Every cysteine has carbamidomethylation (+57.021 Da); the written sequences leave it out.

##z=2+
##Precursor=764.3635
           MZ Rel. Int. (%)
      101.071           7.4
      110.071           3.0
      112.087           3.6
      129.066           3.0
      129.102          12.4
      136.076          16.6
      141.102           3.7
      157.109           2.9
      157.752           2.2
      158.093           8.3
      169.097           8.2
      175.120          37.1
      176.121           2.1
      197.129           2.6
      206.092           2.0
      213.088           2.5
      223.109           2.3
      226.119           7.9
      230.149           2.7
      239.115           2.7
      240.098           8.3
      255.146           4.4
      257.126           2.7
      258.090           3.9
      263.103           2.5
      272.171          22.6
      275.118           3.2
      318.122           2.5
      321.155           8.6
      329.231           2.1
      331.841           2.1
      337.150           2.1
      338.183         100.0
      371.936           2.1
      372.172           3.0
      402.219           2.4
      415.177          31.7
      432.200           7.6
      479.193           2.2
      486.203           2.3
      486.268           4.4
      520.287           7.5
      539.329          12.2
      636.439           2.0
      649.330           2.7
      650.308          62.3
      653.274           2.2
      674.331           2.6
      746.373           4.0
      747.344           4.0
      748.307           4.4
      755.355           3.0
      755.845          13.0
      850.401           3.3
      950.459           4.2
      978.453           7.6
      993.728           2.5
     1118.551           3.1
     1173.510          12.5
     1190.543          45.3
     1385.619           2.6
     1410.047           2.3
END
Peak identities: y1 +R 175.120, y2 +Y 338.183, b4 486.268, b5 +Y 649.330, b7 +NS 850.401, b8 +Q 978.453, b10 +PD 1190.543, y1-H2O 157.109, y1-NH3 158.093, y2-NH3 321.155, y6-H2O 747.344, b10-NH3 1173.510, a3 329.231, precursor-H2O(2+) 755.355, precursor-NH3(2+) 755.845, int(PD) 213.088, int(QP) 226.119, immonium Q 101.071, immonium R-NH3 112.087, immonium Y 136.076, y1 M+1 176.121
Candidate sequences:
1. RSLEYNSQPDYR (99%)
Modifications: none | Elemental formula: C65H98N20O23 | Intensity explained: 53% | Bond coverage: 6 of 11 | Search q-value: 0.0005 | Protein match: Ketol-acid reductoisomerase, mitochondrial (ilv-2, P38674) | Location: 360-371

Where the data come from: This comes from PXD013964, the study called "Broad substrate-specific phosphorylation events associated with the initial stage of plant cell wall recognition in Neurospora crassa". Sample species: Neurospora crassa. Sample conditions: strain: FGSC 2489; genotype: wild type; medium: Vogel's salts, pre-grown on 2% sucrose; treatment: D-galacturonic acid + L-rhamnose; dose: 1 mM each; time: 2 minute. Proteolysis: trypsin. Note that the instrument was Q Exactive.